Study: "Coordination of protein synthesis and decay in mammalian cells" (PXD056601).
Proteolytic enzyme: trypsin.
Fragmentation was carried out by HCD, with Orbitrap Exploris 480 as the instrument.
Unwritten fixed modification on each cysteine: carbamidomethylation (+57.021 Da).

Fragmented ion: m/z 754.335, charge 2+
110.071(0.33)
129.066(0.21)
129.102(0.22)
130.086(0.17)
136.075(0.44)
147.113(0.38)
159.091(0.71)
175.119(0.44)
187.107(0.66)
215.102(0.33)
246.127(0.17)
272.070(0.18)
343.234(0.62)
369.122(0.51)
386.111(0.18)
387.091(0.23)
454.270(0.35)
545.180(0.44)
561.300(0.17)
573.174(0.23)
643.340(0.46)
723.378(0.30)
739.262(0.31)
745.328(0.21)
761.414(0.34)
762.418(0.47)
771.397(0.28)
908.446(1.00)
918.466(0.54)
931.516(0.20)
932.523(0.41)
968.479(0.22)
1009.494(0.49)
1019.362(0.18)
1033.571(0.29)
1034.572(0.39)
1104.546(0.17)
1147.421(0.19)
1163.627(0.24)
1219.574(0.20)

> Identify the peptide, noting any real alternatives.
1. QCDWFQGDQPVK | near certain, 99%

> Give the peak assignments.
y1-H2O at 129.102; y1-NH3 at 130.086; y1 at 147.113; W immonium at 159.091; b2-NH3 at 272.070; y3 at 343.234; b3-H2O at 386.111; y4-NH3 at 454.270; b4-NH3 at 573.174; y6 at 643.340; parent-H2O++ at 745.328; y7 at 771.397; y8 at 918.466; b8-H2O at 1019.362; y9 at 1104.546; b9-H2O at 1147.421; y10 at 1219.574